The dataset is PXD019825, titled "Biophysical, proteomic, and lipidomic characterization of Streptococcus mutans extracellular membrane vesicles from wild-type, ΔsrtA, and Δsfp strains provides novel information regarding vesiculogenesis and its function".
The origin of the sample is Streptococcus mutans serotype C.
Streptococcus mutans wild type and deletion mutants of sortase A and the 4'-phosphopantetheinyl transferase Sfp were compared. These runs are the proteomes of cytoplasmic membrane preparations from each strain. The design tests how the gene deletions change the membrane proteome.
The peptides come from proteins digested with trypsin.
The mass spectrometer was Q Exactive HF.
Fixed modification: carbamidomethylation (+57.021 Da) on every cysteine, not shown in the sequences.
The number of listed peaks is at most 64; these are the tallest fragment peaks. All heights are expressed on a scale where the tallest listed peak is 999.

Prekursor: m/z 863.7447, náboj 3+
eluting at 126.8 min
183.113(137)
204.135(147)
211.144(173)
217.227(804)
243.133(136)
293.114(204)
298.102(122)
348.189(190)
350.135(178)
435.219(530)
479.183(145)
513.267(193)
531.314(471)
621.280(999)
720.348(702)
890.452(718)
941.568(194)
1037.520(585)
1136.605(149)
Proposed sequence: AIDNVSFDIYEGEVFGLVGESGSGK (0.90)
Calculated mass: 2588.2282 Da | Precursor error: -6.2 ppm | Bond coverage: 9 of 24 | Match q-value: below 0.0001 | From protein: ABC transporter ATP-binding protein (IGS65_006530, A0AAX1K1D7) | Residues: 28-52 | Species: Streptococcus mutans | Measured neutral mass: 2588.212 Da
Annotation:
mz,ion
204.135,y(2)
348.189,y(4)
435.219,y(5)
621.280,y(7)
720.348,y(8)
890.452,y(10)
1037.520,y(11)
1136.605,y(12)
513.267,b(5)
293.114,internal-YE
350.135,internal-SFD